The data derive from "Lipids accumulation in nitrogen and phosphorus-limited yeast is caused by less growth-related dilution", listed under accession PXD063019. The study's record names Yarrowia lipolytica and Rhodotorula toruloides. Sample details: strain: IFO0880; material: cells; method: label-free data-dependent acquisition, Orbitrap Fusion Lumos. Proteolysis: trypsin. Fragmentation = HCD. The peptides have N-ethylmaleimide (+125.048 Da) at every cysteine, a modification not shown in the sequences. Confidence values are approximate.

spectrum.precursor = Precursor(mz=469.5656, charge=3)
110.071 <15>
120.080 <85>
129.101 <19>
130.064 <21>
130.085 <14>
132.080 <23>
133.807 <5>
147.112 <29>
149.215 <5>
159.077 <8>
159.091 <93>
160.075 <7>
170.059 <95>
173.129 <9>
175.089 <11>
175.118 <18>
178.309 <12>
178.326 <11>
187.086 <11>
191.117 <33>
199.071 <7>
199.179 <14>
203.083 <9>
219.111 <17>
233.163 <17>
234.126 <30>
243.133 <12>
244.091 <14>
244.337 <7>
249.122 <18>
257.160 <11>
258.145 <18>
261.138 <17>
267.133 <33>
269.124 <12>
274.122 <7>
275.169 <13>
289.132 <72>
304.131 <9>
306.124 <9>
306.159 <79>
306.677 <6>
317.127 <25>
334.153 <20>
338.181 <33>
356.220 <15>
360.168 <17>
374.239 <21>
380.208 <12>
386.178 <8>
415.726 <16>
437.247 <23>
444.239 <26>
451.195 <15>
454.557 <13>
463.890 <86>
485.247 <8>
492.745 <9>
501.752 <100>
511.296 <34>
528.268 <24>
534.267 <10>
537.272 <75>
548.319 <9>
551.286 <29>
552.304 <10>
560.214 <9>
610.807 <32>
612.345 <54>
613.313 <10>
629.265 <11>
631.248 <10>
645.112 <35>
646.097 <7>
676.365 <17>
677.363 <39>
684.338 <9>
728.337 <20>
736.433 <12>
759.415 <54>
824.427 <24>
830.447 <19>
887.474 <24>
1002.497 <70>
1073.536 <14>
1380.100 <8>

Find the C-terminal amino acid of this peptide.
K, that is, lysine.

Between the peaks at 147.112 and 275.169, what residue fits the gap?
The step is 128.057; glutamine (Q) has residue mass 128.059 and matches it.

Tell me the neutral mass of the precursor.
That works out to 1405.675 Da: (m/z − 1.00728) × 3.

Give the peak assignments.
147.11 y1 +K, 275.17 y2 +Q, 374.24 y3 +V, 511.30 y4 +H, 612.35 y5 +T, 306.68 y5++, 759.42 y6 +F, 380.21 y6++, 830.45 y7 +A, 415.73 y7++, 887.47 y8 +G, 444.24 y8++, 1002.50 y9 +D, 501.75 y9++, 1073.54 y10 +A, 537.27 y10++, 610.81 y11++ +F, 334.15 b2 +WF, 129.10 y1-H2O, 130.09 y1-NH3, 257.16 y2-H2O, 258.15 y2-NH3, 492.75 y9-H2O++, 528.27 y10-H2O++, 306.16 a2, 463.89 precursor-NH3+++, 191.12 FA-CO internal, 219.11 FA internal, 244.09 ADG internal, 249.12 FT internal, 338.18 THV internal, 485.25 FTHV internal, 110.07 Imm-H, 120.08 Imm-F, 159.09 Imm-W

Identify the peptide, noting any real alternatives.
WFADGAFTHVQK
Certainty: 99%

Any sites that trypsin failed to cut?
None were missed.

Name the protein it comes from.
Nop domain-containing protein (AAT19DRAFT_10163, A0A2S9ZZW9, Rhodotorula toruloides), residues 520 to 531; number of other genes with the same peptide: 2.

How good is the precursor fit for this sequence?
Calculated m/z: 469.5666; error: -2.1 ppm.